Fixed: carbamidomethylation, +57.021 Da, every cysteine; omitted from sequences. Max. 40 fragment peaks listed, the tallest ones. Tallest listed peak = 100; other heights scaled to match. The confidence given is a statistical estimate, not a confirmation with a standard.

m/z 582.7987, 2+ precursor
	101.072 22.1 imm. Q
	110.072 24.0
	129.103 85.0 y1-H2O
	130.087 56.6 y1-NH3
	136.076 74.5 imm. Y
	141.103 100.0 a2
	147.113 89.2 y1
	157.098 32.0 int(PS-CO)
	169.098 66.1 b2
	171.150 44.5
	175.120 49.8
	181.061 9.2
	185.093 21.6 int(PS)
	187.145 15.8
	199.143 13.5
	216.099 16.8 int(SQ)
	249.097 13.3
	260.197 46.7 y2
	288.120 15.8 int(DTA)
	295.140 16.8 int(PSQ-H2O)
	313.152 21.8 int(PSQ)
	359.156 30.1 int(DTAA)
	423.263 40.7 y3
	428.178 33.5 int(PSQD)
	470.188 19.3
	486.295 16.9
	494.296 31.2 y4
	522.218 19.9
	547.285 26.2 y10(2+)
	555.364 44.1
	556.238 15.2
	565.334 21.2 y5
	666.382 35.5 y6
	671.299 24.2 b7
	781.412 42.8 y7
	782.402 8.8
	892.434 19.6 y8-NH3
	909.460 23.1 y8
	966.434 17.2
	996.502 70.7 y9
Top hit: APSQDTAAYIK - very strong, 99%
Modifications: none
Chemical formula: C51H81N13O18
Cleavages seen: 10 of 10
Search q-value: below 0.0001
From protein: Long-chain-fatty-acid-CoA ligase 1 (NCU01654, Q7RWZ6)
Residues: 2-12
Taxon: Neurospora crassa
Order taken from the database: none

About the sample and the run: Sampled organism(s): Neurospora crassa. Experimental condition: strain: FGSC 2489; genotype: wild type; medium: Vogel's salts, pre-grown on 2% sucrose; treatment: D-xylose; dose: 2 mM; time: 2 minute. The peptides come from proteins digested with trypsin. The measurements were made on Q Exactive.